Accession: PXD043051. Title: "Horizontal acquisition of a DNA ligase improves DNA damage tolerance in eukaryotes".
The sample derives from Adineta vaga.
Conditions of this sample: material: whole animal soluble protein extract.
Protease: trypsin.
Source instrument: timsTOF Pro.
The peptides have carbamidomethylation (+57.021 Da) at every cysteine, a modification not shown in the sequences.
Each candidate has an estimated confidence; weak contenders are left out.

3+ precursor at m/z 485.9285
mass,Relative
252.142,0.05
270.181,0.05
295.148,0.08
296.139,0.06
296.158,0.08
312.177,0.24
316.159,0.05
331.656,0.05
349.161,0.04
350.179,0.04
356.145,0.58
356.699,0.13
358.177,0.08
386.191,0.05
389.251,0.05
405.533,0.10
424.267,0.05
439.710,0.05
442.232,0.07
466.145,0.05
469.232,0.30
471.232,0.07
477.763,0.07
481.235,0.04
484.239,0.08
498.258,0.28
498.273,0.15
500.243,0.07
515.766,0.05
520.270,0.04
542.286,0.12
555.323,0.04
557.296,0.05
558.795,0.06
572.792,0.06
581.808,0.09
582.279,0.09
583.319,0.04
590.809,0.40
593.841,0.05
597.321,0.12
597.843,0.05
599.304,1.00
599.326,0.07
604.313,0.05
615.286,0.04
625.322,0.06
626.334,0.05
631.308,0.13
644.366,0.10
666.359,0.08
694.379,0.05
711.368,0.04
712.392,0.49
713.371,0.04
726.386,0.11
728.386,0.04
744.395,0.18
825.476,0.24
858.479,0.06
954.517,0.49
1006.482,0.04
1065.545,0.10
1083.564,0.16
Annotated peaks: 599.304 (y4), 356.145 (int(PEE)), 712.392 (y5), 954.517 (y7), 590.809 (y9(2+)), 469.232 (int(PEEI)), 498.258 (y3), 825.476 (y6), 312.177 (y2), 744.395 (b6), 1083.564 (y8), 356.699 (y5(2+)), 631.308 (b5), 542.286 (y8(2+)), 726.386 (b6-H2O), 1065.545 (y8-H2O), 581.808 (y9-H2O(2+)), 582.279 (y4-NH3), 484.239 (int(KPEE)), 295.148 (y2-NH3), 477.763 (y7(2+)), 694.379 (y5-H2O), 316.159 (b5(2+)), 481.235 (y3-NH3)
Proposed peptide: FKPEEILTWHR
Conf.: very strong
Calculated mass: 1454.7670 Da | Precursor mass error: -2.3 ppm | Share of listed intensity explained: 70% | Backbone bonds with an ion: 8 of 10 | Termini: one end was not made by the enzyme | Order not fixed by the main ion series: F1-K2, H10-R11